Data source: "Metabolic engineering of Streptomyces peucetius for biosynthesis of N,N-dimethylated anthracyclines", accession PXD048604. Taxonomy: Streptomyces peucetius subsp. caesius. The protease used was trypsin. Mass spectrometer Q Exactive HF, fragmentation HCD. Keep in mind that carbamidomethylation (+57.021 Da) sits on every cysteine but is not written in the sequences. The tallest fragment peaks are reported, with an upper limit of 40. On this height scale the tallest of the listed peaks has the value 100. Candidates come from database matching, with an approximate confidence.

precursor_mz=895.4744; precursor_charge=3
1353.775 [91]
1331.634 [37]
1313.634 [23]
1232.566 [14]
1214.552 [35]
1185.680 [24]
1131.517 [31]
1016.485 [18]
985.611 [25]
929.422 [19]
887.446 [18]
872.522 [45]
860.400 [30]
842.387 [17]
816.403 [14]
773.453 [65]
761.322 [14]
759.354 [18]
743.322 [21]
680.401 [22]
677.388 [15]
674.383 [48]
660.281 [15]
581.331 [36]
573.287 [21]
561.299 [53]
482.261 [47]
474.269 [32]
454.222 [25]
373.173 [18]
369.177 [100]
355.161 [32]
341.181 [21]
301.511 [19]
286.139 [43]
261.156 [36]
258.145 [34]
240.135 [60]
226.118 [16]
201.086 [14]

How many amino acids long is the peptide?
Residues: 26.

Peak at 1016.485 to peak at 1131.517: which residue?
The residue mass of aspartate (D) is 115.027, which matches the gap of 115.032.

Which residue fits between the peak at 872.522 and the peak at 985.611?
Difference 113.089, in line with leucine or isoleucine (L/I) (residue mass 113.084).

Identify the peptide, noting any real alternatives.
[+42.0106]-SGVSVTKDAEDTVPAAELVVLSNVNK - 0.99

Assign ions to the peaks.
369.177	internal PAAE
1353.775	y13
773.453	y7
240.135	internal PAA
561.299	y5
674.383	y6
482.261	internal PAAEL
872.522	y8
286.139	b3
1331.634	b13
261.156	y2
581.331	internal PAAELV
1214.552	b12-H2O
258.145	a3
474.269	y4
355.161	b4-H2O
1131.517	b11
985.611	y9
1185.680	y11
1313.634	b13-H2O
573.287	b6
373.173	b4
887.446	b9
1016.485	b10
677.388	y13^2+
816.403	b8
1232.566	b12
201.086	internal AE

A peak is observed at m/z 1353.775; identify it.
m/z 1353.775 is identified as y13, representing the last 13 residues (PAAELVVLSNVNK), charge 1+.

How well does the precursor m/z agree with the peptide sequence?
Error in ppm: +3.6 (calculated m/z 895.4711).